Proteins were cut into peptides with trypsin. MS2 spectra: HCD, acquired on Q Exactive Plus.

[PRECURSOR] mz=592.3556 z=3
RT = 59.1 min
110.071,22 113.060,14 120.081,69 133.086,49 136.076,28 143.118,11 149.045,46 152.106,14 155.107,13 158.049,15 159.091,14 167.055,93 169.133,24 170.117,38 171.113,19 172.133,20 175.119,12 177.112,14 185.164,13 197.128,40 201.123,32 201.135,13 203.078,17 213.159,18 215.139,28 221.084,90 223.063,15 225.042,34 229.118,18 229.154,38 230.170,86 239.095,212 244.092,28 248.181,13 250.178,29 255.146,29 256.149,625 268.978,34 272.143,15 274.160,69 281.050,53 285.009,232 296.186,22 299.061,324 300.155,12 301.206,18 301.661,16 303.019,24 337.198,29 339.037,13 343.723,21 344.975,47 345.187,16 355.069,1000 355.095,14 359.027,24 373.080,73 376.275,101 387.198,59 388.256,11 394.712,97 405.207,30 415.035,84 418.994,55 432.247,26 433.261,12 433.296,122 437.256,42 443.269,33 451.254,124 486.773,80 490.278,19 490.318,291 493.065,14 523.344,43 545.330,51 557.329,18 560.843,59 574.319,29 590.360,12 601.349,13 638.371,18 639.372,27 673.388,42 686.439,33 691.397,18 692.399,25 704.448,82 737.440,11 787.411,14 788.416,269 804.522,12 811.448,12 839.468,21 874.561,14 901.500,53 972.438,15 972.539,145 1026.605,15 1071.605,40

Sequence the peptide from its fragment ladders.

Precursor m/z 592.3556, charge 3+, neutral mass 1774.045 Da.

From a start of water plus a proton (19.018), the y ions read from the C-terminal end:
y1 376.275: +357.257 = K(+229.16)
y2 433.296: +57.021 = G
y3 490.318: +57.022 = G
y5 704.448: +214.130 = possibly L/I + T
y7 874.561: +170.113 = possibly A + V, or G + L/I
Gap between the last y ion and the whole peptide (MH+): 900.49 = residues not identified by this step

b ladder as read from the N-terminus, with a proton (1.007) as the base:
b1 301.206: +300.199 = A with the terminal +229.16
b2 432.247: +131.041 = M
b3 545.330: +113.083 = L/I
b4 673.388: +128.058 = Q
b5 788.416: +115.028 = D
b6 901.500: +113.084 = L/I
b7 972.539: +71.039 = A
b8 1071.605: +99.066 = V

Reading, N- to C-terminus: [+229.1629]-AMLQDLAV(214.130 Da)GGK[+229.1629] (unresolved stretches are given as masses). Mass does not tell L from I, so L stands for either.

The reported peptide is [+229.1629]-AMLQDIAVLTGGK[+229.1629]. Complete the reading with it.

LT weighs 214.132, for the gap of 214.130.
Total: 1774.043 Da calculated, 1774.045 Da from the precursor.

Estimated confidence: firm, 99%
Peak identities: y1+ +K[+229.1629] = 376.28; y2+ +G = 433.30; y3+ +G = 490.32; y4++ +T = 296.19; y5+ +L = 704.45; y7+ +AV = 874.56; b1+ +[+229.1629]-A = 301.21; b2+ +M = 432.25; b3+ +L = 545.33; b4+ +Q = 673.39; b5+ +D = 788.42; b6+ +I = 901.50; b7+ +A = 972.54; b8+ +V = 1071.61; y5-H2O+ = 686.44; y5-H2O++ = 343.72; int DIA = 300.16; whole tag = 230.17